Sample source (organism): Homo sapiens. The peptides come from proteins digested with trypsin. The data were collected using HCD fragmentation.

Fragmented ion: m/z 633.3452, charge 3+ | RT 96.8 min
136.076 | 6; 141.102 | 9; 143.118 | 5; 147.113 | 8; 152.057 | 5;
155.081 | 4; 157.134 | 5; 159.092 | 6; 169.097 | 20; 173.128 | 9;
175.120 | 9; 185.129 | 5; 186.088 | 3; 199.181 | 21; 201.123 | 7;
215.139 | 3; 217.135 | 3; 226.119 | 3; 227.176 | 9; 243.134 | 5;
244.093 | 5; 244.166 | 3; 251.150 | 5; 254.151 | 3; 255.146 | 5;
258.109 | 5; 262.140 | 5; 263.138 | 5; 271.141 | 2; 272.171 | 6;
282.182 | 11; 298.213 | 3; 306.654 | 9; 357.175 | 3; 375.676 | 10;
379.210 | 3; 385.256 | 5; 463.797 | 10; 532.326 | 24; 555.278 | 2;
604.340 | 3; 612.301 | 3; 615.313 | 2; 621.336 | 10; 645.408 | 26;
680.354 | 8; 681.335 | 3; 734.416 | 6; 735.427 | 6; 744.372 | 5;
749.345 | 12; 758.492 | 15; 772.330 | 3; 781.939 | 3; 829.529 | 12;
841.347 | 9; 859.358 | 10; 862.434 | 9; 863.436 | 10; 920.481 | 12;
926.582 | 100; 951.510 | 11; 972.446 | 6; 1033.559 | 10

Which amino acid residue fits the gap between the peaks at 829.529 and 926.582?
The step is 97.053; proline (P) has residue mass 97.053 and matches it.

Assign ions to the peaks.
141.102 = int. PA-CO | 157.134 = int. AI-CO | 169.097 = int. PA | 173.128 = int. SL-CO | 175.120 = y(1) | 185.129 = int. AI | 199.181 = int. IL-CO | 201.123 = int. SL | 227.176 = int. IL | 255.146 = y(2)-NH3 | 258.109 = b(2) | 272.171 = y(2) | 282.182 = int. IPA | 298.213 = int. AIL | 385.256 = y(3) | 463.797 = y(8)^2+ | 532.326 = y(4) | 555.278 = b(5) | 612.301 = b(6) | 645.408 = y(5) | 758.492 = y(6) | 772.330 = b(7) | 829.529 = y(7) | 841.347 = b(8)-H2O | 859.358 = b(8) | 926.582 = y(8) | 972.446 = b(9)

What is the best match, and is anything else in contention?
1. QEPSLGC(+57.02)SIPAILFLPR | secure

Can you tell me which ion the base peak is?
That's y(8) at m/z 926.582, in other words the last 8 residues (PAILFLPR), charge 1+.